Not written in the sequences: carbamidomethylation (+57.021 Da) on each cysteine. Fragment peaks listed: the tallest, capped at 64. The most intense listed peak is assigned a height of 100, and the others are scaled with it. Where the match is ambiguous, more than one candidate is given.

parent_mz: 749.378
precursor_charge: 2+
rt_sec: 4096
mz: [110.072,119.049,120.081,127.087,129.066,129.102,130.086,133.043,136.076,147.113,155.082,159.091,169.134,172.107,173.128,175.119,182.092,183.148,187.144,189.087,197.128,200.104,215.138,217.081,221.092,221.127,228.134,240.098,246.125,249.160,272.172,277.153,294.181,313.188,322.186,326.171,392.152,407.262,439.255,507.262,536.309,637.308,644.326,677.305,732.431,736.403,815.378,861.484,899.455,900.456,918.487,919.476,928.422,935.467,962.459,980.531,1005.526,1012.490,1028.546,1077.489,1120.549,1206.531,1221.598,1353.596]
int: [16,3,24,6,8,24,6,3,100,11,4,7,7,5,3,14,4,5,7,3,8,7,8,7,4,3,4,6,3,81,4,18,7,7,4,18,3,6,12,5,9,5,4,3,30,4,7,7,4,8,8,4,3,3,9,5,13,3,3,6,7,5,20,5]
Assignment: YITDSGEPVELFK (0.99)
PTMs: none
Elemental formula: C69H104N14O23
Matched intensity: 69%
Order not shown by the fragments: Y1-I2, P8-V9
Assigned peaks:
Y immonium: 136.076
a2: 249.160
y6: 732.431
y1-18: 129.102
F immonium: 120.081
y11: 1221.598
b2: 277.153
int EPV: 326.171
y9: 1005.526
int PVEL: 439.255
y1: 147.113
b9: 962.459
y4: 536.309
int PV: 197.128
y8: 918.487
int IT: 215.138
y7: 861.484
int TD: 217.081
y10: 1120.549
int IT-28: 187.144
y2: 294.181
int PV-28: 169.134
y3: 407.262
y1-17: 130.086
int TD-28: 189.087

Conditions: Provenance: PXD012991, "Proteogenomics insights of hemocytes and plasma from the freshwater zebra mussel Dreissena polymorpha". Sample species: Dreissena polymorpha. Proteogenomic study of zebra mussel hemolymph combining RNA-seq-derived protein databases with shotgun proteomics to discover immune proteins in hemocytes and plasma. Four hemolymph-derived protein samples were analysed. Protease for the digest: trypsin. Measurements were performed with Q Exactive as the instrument.